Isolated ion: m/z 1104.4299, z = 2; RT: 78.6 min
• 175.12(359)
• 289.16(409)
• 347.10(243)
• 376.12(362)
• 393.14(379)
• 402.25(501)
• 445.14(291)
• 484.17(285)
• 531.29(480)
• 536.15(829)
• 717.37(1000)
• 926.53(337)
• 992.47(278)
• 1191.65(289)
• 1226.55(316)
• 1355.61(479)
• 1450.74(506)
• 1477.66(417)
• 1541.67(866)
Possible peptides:
  [+42.0106]-M[+15.9949]EGC[+57.0215]MGEESFQM[+15.9949]WELNR (99%)
Theoretical neutral mass: 2206.8428 Da | Share of listed intensity explained: 71% | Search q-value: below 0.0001 | Source protein: Nestin (NES, P48681) | Residues: 1-17 | Organism: Homo sapiens | Measured neutral mass: 2206.845 Da | Order not fixed by the main ion series: M1-G3, G6-E7, S9-F10, Q11-M12
Annotation: 717.37 [y(5)], 1541.67 [y(12)], 536.15 [b(4)], 402.25 [y(3)], 531.29 [y(4)], 1355.61 [y(10)], 289.16 [y(2)], 376.12 [b(3)], 175.12 [y(1)], 1226.55 [y(9)], 992.47 [y(7)], 347.10 [int EGC[+57.0215]]

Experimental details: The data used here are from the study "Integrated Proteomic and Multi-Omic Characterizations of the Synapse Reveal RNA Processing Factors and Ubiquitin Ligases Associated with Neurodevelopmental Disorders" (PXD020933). Species listed for the study: Homo sapiens and Mus musculus. The sample: strain: hiPSC-derived induced neurons; material: induced neurons; time: 3 weeks; extract: postsynaptic density fraction. Proteins were cut into peptides with trypsin. Acquisition details: instrument Q Exactive, fragmentation HCD.